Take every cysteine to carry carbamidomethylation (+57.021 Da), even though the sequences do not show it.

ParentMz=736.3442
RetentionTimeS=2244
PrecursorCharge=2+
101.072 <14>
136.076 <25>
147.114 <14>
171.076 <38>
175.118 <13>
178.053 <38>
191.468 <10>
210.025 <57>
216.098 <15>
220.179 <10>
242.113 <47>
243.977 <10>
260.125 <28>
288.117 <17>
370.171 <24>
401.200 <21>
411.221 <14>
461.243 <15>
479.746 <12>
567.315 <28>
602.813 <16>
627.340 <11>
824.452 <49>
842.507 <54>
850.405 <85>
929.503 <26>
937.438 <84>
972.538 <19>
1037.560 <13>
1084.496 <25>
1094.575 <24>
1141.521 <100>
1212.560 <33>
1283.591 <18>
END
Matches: {"STAAGFSPEYTANR": "99%"}
Chemical formula: C63H94N18O23 | Calculated monoisotopic mass: 1470.6739 Da | Precursor mass error: -0.1 ppm | Explained intensity: 53% | Bond coverage: 8 of 13 | Precursor neutral mass: 1470.674 Da | Residues the ladder does not order: S1-T2, P8-Y10, T11-N13
Annotated peaks: y10 at 1141.521, y7 at 850.405, y8 at 937.438, b3-H2O at 242.113, b2-H2O at 171.076, y11 at 1212.560, b3 at 260.125, y9 at 1084.496, immonium Y at 136.076, b5-H2O at 370.171, y12 at 1283.591, y4 at 461.243, y1 at 175.118

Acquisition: Peptides were produced with trypsin as the protease. Instrument = Q Exactive; fragmentation = HCD.